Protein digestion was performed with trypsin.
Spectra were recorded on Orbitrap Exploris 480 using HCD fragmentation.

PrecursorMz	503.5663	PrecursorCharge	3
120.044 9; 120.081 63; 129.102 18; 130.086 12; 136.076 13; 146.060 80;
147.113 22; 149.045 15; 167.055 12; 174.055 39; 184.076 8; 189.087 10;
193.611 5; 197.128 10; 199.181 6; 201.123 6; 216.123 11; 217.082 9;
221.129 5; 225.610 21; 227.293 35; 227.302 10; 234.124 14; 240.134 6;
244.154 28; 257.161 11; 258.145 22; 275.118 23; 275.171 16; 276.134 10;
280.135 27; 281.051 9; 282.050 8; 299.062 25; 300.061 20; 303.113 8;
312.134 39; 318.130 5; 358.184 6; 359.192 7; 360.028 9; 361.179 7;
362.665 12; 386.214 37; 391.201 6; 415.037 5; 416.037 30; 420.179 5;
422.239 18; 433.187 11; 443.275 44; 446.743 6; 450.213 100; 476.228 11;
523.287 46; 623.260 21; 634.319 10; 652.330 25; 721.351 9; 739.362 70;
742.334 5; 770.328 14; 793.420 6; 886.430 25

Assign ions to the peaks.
[(147.113, "y1"), (275.171, "y2"), (422.239, "y3"), (523.287, "y4"), (652.330, "y5"), (739.362, "y6"), (886.430, "y7"), (433.187, "b3"), (623.260, "b4"), (312.134, "b4^2+"), (770.328, "b5"), (129.102, "y1-H2O"), (130.086, "y1-NH3"), (257.161, "y2-H2O"), (258.145, "y2-NH3"), (634.319, "y5-H2O"), (721.351, "y6-H2O"), (361.179, "y6-H2O^2+"), (420.179, "b6-H2O^2+"), (742.334, "a5"), (318.130, "internal SET"), (476.228, "internal REW(+3.99)"), (120.081, "Imm-F")]

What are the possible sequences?
M(+15.99)REW(+3.99)FSETFQK (90%)

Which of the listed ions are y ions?
y1, y2, y3, y4, y5, y6 and y7.

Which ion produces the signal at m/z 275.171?
The ion observed at m/z 275.171 is y2. It represents the last 2 residues (QK), charge 1+.